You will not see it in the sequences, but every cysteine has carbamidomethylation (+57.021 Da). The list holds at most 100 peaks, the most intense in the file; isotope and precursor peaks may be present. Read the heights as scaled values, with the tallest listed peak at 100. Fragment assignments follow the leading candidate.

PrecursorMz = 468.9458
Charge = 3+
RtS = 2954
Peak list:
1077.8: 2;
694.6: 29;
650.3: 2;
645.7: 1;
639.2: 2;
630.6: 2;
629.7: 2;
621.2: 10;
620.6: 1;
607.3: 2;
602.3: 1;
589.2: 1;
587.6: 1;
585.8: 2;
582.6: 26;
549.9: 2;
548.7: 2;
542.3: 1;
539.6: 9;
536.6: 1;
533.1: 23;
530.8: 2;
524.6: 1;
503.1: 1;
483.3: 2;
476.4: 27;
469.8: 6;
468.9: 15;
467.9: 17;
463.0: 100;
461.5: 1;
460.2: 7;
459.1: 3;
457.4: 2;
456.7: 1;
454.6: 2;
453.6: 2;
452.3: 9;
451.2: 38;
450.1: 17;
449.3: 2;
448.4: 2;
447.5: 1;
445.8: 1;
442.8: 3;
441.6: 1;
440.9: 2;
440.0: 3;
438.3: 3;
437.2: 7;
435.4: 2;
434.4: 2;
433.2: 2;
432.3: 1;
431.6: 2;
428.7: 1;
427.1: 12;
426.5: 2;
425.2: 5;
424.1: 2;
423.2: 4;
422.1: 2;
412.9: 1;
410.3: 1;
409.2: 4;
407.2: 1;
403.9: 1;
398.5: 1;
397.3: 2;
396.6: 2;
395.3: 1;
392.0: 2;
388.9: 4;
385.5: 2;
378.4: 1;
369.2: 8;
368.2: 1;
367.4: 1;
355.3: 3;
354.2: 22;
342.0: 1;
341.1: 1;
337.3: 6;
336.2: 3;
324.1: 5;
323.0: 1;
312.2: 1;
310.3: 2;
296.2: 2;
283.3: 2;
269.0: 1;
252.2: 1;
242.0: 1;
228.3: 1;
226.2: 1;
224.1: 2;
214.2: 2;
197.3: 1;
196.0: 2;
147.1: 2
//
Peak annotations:
- 463.0: precursor-H2O^3
- 476.4: y8^2
- 582.6: y10^2
- 533.1: y9^2
- 427.1: y7^2
- 621.2: b11-H2O^2 or b11-NH3^2
- 539.6: b10-H2O^2
- 369.2: y6^2
- 437.2: b4-NH3
- 324.1: b3-NH3
- 423.2: y3
- 650.3: b6-H2O
- 224.1: b2-H2O
Best candidate: QLVIVDRASLYK
Posterior probability: 99%
Modified residues: none
Share of listed intensity explained: 44%
Bond coverage: 6 of 11
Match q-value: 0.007
Observed mass: 1403.816 Da

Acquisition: Proteins were cut into peptides with trypsin. Spectra were acquired on LTQ Orbitrap Elite. Fragment masses are of low resolution, good to about 0.5 m/z.